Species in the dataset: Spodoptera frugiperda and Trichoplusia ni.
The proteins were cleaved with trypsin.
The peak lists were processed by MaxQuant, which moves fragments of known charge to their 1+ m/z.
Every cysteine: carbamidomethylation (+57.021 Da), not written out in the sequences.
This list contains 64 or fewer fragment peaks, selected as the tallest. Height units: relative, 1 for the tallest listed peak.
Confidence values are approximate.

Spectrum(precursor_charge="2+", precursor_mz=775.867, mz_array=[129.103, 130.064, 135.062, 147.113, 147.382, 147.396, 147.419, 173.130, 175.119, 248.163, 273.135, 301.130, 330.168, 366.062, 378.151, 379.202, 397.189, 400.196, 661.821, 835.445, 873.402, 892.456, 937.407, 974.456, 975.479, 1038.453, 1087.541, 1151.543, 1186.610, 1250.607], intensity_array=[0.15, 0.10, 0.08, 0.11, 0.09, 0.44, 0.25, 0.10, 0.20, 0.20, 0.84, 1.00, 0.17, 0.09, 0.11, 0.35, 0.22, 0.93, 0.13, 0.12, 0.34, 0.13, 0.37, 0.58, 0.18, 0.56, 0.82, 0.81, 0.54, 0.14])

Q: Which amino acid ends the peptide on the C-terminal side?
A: R, arginine.

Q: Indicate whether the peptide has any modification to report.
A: Affirmative: oxidation on M10.

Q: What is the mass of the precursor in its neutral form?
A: 1549.719 Da. Working: subtract the proton mass 1.00728 from the m/z, then multiply by 2.

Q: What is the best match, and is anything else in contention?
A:
1. NWVITGSDDM[+15.9949]QIR - 99%

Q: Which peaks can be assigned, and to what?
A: {"175.119": "y1", "937.407": "y8", "1038.453": "y9", "1151.543": "y10", "1250.607": "y11", "301.130": "b2", "400.196": "b3", "873.402": "b8", "974.456": "y9-CH4SO", "1087.541": "y10-CH4SO", "1186.610": "y11-CH4SO", "273.135": "a2"}

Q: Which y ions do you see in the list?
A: y1, y8, y9, y10 and y11.

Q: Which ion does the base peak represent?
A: m/z 301.130 is identified as b2, representing the first 2 residues (NW), charge 1+.

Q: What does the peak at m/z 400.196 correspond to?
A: The peak at m/z 400.196 belongs to b3, i.e. the first 3 residues (NWV), charge 1+.